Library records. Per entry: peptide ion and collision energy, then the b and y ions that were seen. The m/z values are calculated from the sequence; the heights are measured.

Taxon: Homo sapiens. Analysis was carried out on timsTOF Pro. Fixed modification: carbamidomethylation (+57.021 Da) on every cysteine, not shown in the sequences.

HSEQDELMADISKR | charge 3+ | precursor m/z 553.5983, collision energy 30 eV
<peaks>
345.201;30.62 (y6++)
390.246;33.67 (y3)
482.199;39.79 (b4)
503.330;34.69 (y4)
597.226;54.10 (b5)
618.357;100.00 (y5)
689.394;98.97 (y6)
726.269;21.42 (b6)
820.435;62.26 (y7)
839.353;33.67 (b7)
933.519;42.85 (y8)
970.393;24.49 (b8)
</peaks>

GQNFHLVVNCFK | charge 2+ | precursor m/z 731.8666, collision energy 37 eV
<peaks>
294.181;45.75 (y2)
300.130;100.00 (b3)
454.212;28.74 (y3)
568.255;37.23 (y4)
584.258;26.59 (b5)
667.323;10.64 (y5)
697.342;55.32 (b6)
766.392;42.55 (y6)
796.410;41.48 (b7)
879.476;39.36 (y7)
895.478;55.32 (b8)
1016.535;22.34 (y8)
</peaks>

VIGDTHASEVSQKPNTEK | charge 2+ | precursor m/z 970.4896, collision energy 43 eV
<peaks>
377.203;100.00 (y3)
385.208;88.23 (b4)
486.256;64.70 (b5)
491.246;60.30 (y4)
588.299;55.86 (y5)
623.315;69.14 (b6)
694.352;60.30 (b7)
716.394;92.63 (y6)
781.384;36.77 (b8)
844.452;16.17 (y7)
910.427;14.71 (b9)
931.484;16.17 (y8)
1009.495;51.46 (b10)
1030.553;14.71 (y9)
1246.627;44.12 (y11)
1454.723;14.71 (y13)
</peaks>

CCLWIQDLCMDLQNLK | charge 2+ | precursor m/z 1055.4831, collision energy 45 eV
<peaks>
260.197;35.11 (y2)
321.069;36.65 (b2)
374.240;41.99 (y3)
434.153;52.69 (b3)
502.298;37.40 (y4)
615.382;21.37 (y5)
620.232;100.00 (b4)
730.409;20.61 (y6)
733.316;51.12 (b5)
861.375;29.00 (b6)
861.450;8.40 (y7)
976.402;8.40 (b7)
1021.481;35.89 (y8)
1089.486;16.80 (b8)
1134.565;7.64 (y9)
1249.516;9.92 (b9)
1249.592;17.55 (y10)
1377.650;34.35 (y11)
</peaks>

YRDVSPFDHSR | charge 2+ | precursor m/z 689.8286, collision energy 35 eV
<peaks>
262.151;44.73 (y2)
320.172;29.83 (b2)
399.210;100.00 (y3)
435.199;9.65 (b3)
534.267;10.96 (b4)
621.299;18.86 (b5)
661.305;19.74 (y5)
718.352;9.21 (b6)
758.358;8.77 (y6)
845.390;17.54 (y7)
865.420;4.39 (b7)
944.458;4.39 (y8)
980.447;14.48 (b8)
1059.485;18.42 (y9)
</peaks>

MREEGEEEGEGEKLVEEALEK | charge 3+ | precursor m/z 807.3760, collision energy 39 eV
<peaks>
276.155;53.42 (y2)
389.239;54.35 (y3)
417.191;22.33 (b3)
460.277;54.35 (y4)
495.695;33.98 (b8++)
524.206;47.58 (b9++)
529.808;81.54 (y9++)
546.234;24.27 (b4)
588.727;24.27 (b10++)
589.319;65.04 (y5)
594.330;100.00 (y10++)
603.255;81.54 (b5)
617.238;31.08 (b11++)
622.840;32.03 (y11++)
687.362;72.80 (y12++)
715.872;78.66 (y13++)
718.362;56.30 (y6)
732.298;60.21 (b6)
745.807;48.54 (b13++)
780.394;24.27 (y14++)
802.349;54.35 (b14++)
817.430;78.66 (y7)
851.883;40.77 (b15++)
861.341;32.03 (b7)
930.514;44.65 (y8)
937.947;33.01 (y17++)
980.926;52.44 (b17++)
990.383;30.10 (b8)
1016.444;33.98 (b18++)
1047.405;86.43 (b9)
1072.986;9.71 (b19++)
1137.508;51.46 (b20++)
1176.447;62.16 (b10)
1362.511;19.42 (b12)
1490.606;9.71 (b13)
</peaks>

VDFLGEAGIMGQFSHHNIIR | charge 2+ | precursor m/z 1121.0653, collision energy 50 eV
<peaks>
288.203;100.00 (y2)
362.171;41.26 (b3)
401.287;50.78 (y3)
475.255;60.30 (b4)
515.330;76.17 (y4)
652.389;82.52 (y5)
732.356;85.69 (b7)
789.378;42.85 (b8)
789.448;42.85 (y6)
876.480;79.35 (y7)
1023.548;98.39 (y8)
1151.607;69.82 (y9)
1208.628;42.85 (y10)
1218.582;39.67 (b12)
1339.669;57.13 (y11)
</peaks>

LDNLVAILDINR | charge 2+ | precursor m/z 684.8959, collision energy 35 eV
<peaks>
229.118;12.35 (b2)
289.162;28.25 (y2)
343.161;100.00 (b3)
402.246;48.24 (y3)
456.245;29.42 (b4)
517.273;35.30 (y4)
555.314;27.64 (b5)
626.351;25.29 (b6)
630.357;54.69 (y5)
739.435;7.06 (b7)
743.441;35.30 (y6)
814.478;81.79 (y7)
913.547;73.54 (y8)
1026.631;30.00 (y9)
1140.674;22.35 (y10)
1255.700;7.06 (y11)
</peaks>